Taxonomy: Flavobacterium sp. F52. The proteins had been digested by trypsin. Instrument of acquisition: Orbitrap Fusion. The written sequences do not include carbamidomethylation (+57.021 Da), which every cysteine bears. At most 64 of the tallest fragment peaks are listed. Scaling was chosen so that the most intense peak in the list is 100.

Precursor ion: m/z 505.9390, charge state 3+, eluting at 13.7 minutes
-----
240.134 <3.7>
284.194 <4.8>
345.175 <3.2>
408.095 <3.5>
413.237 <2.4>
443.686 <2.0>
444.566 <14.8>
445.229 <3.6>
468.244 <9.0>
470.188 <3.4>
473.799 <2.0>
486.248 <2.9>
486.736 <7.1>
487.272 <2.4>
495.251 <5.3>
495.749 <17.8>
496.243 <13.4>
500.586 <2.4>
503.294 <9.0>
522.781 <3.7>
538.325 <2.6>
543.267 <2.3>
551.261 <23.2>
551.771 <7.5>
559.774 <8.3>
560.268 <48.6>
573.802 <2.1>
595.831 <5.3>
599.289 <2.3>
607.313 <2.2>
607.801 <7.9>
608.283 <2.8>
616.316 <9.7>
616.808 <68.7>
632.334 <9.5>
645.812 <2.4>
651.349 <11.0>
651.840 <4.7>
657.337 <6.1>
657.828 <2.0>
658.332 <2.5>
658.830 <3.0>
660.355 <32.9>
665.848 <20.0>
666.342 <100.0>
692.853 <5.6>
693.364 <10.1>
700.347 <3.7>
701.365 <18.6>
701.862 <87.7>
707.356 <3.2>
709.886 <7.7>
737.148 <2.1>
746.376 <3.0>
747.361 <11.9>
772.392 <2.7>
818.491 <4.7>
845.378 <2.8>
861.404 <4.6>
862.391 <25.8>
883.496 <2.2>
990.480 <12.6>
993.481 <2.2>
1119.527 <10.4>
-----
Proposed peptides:
1) IAVIEKDN[Deamidated]EEAKR - very high
Modifications: deamidation on N8 | Calculated mass: 1514.7940 Da | Precursor mass error: +0.7 ppm | Backbone bonds with an ion: 9 of 12 | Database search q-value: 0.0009 | Precursor neutral mass: 1514.795 Da
Interpreted peaks: 666.342 y11++, 701.862 y12++, 616.808 y10++, 560.268 y9++, 862.391 y7, 551.261 y9-H2O++, 495.749 y8++, 444.566 y11+++, 990.480 y8, 747.361 y6, 1119.527 y9, 632.334 y5, 468.244 y12+++, 503.294 y4, 607.801 y10-H2O++, 486.736 y8-H2O++, 657.337 y11-H2O++, 692.853 y12-H2O++, 284.194 b3, 658.830 y11-NH3++ 2nd isotope, 658.332 y11-NH3++ isotope, 413.237 int(AVIE), 657.828 y11-NH3++